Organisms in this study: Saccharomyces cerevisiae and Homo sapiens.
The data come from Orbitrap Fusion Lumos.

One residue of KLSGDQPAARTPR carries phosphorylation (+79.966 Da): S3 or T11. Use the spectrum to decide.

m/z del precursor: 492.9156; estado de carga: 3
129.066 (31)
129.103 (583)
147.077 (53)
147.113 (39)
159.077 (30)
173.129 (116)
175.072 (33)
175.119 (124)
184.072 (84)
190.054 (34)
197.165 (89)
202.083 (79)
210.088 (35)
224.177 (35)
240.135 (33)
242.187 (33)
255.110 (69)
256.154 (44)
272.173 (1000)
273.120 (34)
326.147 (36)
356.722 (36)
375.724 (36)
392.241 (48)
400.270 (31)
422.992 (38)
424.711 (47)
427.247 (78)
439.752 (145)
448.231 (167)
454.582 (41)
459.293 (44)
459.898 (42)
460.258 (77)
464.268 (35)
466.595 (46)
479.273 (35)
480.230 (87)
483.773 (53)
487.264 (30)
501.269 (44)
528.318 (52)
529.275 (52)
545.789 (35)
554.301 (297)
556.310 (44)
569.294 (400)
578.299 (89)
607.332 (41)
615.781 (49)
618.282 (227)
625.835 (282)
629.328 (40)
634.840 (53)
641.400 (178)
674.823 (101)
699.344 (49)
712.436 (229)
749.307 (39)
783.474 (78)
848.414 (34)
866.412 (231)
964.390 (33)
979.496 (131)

KLSGDQPAART[+79.9663]PR, with T11 as the site. y7(2+) at 424.711, b5 at 501.269 and b6 at 629.328 will fit T11 but will not fit S3.

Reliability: 99%
Assigned peaks: y1 175.119 | b2-H2O 224.177 | int(PAA) 240.135 | b2 242.187 | y2 272.173 | y7-H3PO4(2+) 375.724 | y7(2+) 424.711 | y8-H3PO4(2+) 439.752 | precursor-H3PO4(3+) 460.258 | y8-NH3(2+) 480.230 | b5 501.269 | b11-H3PO4(2+) 554.301 | y11-H3PO4(2+) 569.294 | y11(2+) 618.282 | y12-H3PO4(2+) 625.835 | b6 629.328 | y12(2+) 674.823 | y7 848.414